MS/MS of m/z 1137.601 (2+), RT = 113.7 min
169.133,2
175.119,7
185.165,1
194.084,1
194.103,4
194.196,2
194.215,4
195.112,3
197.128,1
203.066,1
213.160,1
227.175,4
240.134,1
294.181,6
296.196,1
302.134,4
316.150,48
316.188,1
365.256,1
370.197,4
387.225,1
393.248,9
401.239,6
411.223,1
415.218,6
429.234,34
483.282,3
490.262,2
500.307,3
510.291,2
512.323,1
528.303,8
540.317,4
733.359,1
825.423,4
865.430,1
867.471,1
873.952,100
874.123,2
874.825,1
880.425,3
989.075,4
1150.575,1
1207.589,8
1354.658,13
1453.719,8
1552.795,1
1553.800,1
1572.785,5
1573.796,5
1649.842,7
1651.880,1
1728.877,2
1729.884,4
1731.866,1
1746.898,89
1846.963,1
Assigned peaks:
mz,ion
175.119,y1 +R
490.262,y4 +TVD
733.359,y6 +GW
880.425,y7 +F
1207.589,y11
1354.658,y12 +F
1453.719,y13 +V
1552.795,y14 +V
1649.842,y15 +P
825.423,y15++
1746.898,y16 +P
873.952,y16++
203.066,b2 +SD
316.150,b3 +L
429.234,b4 +L
528.303,b5 +V
1728.877,y16-H2O
1729.884,y16-NH3
865.430,y16-NH3++
411.223,b4-H2O
510.291,b5-H2O
401.239,a4
500.307,a5
169.133,int VP-CO
185.165,int LV-CO
195.112,int PP
197.128,int VP
213.160,int LV
227.175,int LL
294.181,int VPP
296.196,int PVV
393.248,int VPPV
540.317,int PPVVF
1553.800,y14 isotope
Best candidate: SDLLVPPVVFGGNVFGWTVDR
How sure: almost certain, 99%
Mods: none
Molecular formula: C107H160N26O29
Theoretical neutral mass: 2273.1845 Da
Bonds covered: 13 of 20
Taxon: Paracoccus denitrificans
Precursor neutral mass: 2273.187 Da
Order not shown by the fragments: S1-D2, G11-V14, G16-W17, T18-D20

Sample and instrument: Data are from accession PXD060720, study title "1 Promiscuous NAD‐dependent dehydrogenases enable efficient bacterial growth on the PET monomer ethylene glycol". The analysed material came from Paracoccus denitrificans SD1. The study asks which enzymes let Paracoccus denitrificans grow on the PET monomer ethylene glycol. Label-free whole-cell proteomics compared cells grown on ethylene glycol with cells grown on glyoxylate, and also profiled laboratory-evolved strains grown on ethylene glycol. Sample conditions: material: cells. Proteolysis: trypsin. Fragmentation by HCD; spectra measured on Orbitrap Exploris 480.